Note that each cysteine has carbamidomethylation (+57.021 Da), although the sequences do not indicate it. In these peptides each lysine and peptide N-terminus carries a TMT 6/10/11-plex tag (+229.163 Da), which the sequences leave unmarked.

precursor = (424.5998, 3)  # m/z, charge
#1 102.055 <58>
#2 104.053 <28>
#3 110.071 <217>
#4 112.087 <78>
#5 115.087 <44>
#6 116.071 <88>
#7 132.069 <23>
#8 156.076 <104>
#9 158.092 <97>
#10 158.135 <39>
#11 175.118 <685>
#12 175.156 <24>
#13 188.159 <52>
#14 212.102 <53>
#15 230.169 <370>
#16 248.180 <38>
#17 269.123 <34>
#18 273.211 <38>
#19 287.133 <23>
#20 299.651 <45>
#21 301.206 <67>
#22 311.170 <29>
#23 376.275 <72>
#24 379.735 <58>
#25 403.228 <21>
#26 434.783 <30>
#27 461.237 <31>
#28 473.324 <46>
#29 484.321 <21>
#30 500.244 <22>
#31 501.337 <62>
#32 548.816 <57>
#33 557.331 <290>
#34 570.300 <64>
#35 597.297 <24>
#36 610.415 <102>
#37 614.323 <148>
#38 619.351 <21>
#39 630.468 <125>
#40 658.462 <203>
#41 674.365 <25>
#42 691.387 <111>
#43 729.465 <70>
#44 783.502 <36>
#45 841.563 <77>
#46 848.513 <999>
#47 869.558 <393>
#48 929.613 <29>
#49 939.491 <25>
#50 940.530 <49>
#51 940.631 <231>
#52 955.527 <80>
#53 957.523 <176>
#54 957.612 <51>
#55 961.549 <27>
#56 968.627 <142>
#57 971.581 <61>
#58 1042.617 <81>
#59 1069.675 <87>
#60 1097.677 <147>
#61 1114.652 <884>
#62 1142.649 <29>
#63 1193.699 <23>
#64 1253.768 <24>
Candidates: {"AKPNVER": "high"}
Theoretical neutral mass: 1270.7763 Da
Mass error: +1.0 ppm
Matched intensity: 42%
Bond coverage: 5 of 6
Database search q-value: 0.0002
Organism: Nematostella vectensis
Order not fixed by the main ion series: P3-N4
Fragment matches:
#1 102.055 <58> = imm(E)
#2 104.053 <28> = ?
#3 110.071 <217> = ?
#4 112.087 <78> = imm(R-NH3)
#5 115.087 <44> = ?
#6 116.071 <88> = ?
#7 132.069 <23> = ?
#8 156.076 <104> = ?
#9 158.092 <97> = y1-NH3
#10 158.135 <39> = ?
#11 175.118 <685> = y1
#12 175.156 <24> = ?
#13 188.159 <52> = ?
#14 212.102 <53> = ?
#15 230.169 <370> = tag ion
#16 248.180 <38> = ?
#17 269.123 <34> = ?
#18 273.211 <38> = a1
#19 287.133 <23> = y2-NH3
#20 299.651 <45> = ?
#21 301.206 <67> = b1
#22 311.170 <29> = int PNV
#23 376.275 <72> = ?
#24 379.735 <58> = ?
#25 403.228 <21> = y3
#26 434.783 <30> = ?
#27 461.237 <31> = ?
#28 473.324 <46> = ?
#29 484.321 <21> = ?
#30 500.244 <22> = y4-NH3
#31 501.337 <62> = ?
#32 548.816 <57> = ?
#33 557.331 <290> = ?
#34 570.300 <64> = ?
#35 597.297 <24> = y5-NH3
#36 610.415 <102> = ?
#37 614.323 <148> = y5
#38 619.351 <21> = ?
#39 630.468 <125> = a2
#40 658.462 <203> = b2
#41 674.365 <25> = ?
#42 691.387 <111> = ?
#43 729.465 <70> = ?
#44 783.502 <36> = ?
#45 841.563 <77> = a4
#46 848.513 <999> = ?
#47 869.558 <393> = b4
#48 929.613 <29> = ?
#49 939.491 <25> = ?
#50 940.530 <49> = ?
#51 940.631 <231> = a5
#52 955.527 <80> = ?
#53 957.523 <176> = ?
#54 957.612 <51> = ?
#55 961.549 <27> = ?
#56 968.627 <142> = b5
#57 971.581 <61> = y6
#58 1042.617 <81> = ?
#59 1069.675 <87> = a6
#60 1097.677 <147> = b6
#61 1114.652 <884> = ?
#62 1142.649 <29> = ?
#63 1193.699 <23> = ?
#64 1253.768 <24> = ?

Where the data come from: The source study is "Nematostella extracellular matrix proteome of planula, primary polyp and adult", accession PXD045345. Species sampled: Nematostella vectensis. Experimental condition: material: decellularized mesoglea (extracellular matrix). The peptides come from proteins digested with trypsin. The experiment used Q Exactive as its mass spectrometer.